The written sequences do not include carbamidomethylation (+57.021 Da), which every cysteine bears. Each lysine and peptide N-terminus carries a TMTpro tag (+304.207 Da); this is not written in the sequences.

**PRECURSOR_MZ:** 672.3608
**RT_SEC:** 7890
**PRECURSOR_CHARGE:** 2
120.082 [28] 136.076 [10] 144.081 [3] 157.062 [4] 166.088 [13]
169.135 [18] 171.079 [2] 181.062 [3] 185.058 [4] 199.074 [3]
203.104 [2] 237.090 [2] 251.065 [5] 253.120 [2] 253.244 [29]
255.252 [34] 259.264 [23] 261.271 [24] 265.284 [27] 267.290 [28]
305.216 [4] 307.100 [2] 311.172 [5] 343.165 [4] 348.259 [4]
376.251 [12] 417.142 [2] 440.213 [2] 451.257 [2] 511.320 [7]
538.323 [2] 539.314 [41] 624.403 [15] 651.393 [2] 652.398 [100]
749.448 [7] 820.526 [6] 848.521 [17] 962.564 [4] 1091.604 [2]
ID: AYLPVNESF
Estimated probability: 0.99
PTMs: only the fixed ones | Formula: C57[13C]7H95N11[15N]2O18 | Theoretical neutral mass: 1342.7094 Da | Mass error: -1.7 ppm | Share of listed intensity explained: 56% | Cleavages seen: 8 of 8 | Measured neutral mass: 1342.707 Da
Annotation:
166.088 → y_1
253.120 → y_2
376.251 → b_1
539.314 → b_2
652.398 → b_3
749.448 → b_4
848.521 → b_5
962.564 → b_6
1091.604 → b_7
348.259 → a_1
511.320 → a_2
624.403 → a_3
820.526 → a_5
311.172 → internal PVN
440.213 → internal PVNE
120.082 → F immonium
136.076 → Y immonium
305.216 → cleaved tag

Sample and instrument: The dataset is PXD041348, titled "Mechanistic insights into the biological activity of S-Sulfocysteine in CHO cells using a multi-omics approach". Derived from Cricetulus griseus. Sample details: run type: fraction series; strain: CHO-K1 GS; material: cells; extract: tryptic peptides, high pH reversed-phase fraction; fraction: fraction 2. Cleaved with trypsin. The measurements were made on timsTOF Pro.